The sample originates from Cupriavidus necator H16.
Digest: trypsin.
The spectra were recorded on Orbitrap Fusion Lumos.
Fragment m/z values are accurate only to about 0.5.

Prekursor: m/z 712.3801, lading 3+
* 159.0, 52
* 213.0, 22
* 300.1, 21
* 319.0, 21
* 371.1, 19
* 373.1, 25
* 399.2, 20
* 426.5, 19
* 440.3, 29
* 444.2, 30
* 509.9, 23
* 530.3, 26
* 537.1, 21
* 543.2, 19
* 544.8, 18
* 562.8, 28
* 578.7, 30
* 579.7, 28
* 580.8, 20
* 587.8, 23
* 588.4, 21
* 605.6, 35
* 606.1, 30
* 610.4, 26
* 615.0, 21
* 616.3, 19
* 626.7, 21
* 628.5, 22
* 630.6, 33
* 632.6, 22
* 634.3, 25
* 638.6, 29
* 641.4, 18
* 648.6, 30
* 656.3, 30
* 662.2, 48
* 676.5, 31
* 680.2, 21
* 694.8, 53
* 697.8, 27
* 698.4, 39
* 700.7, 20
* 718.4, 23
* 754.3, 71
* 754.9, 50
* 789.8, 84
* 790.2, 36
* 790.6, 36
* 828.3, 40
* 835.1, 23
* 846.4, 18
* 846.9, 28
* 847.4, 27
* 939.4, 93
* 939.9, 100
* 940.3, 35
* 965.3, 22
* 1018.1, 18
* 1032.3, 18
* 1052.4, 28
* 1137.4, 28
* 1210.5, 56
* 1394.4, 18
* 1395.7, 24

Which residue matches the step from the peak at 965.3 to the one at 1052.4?
Here the gap is 87.1, a match for serine (S) with its residue mass of 87.0.

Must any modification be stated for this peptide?
No, none to report.

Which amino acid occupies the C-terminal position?
Residue: arginine (R).

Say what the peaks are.
537.1 = y(4), 828.3 = y(7) +GAY, 965.3 = y(8) +H, 1052.4 = y(9) +S, 1210.5 = y(11) +GT, 605.6 = y(11)^2, 662.2 = y(12)^2 +I, 698.4 = y(13)^2 +A, 754.3 = y(14)^2 +I, 789.8 = y(15)^2 +A, 846.9 = y(16)^2 +L, 588.4 = y(17)^3 +A, 939.9 = y(18)^2 +D, 626.7 = y(18)^3, 159.0 = b(2) +TG, 373.1 = b(4) +VD, 444.2 = b(5) +A, 718.4 = b(16)^2, 610.4 = b(7)-18

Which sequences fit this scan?
* TGVDALAIAIGTSHGAYKFSR (99%)

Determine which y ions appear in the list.
y4, y7, y8, y9, y11, y12, y13, y14, y15, y16, y17 and y18.

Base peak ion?
Assignment for m/z 939.9: y(18)^2, i.e. the last 18 residues (DALAIAIGTSHGAYKFSR), charge 2+.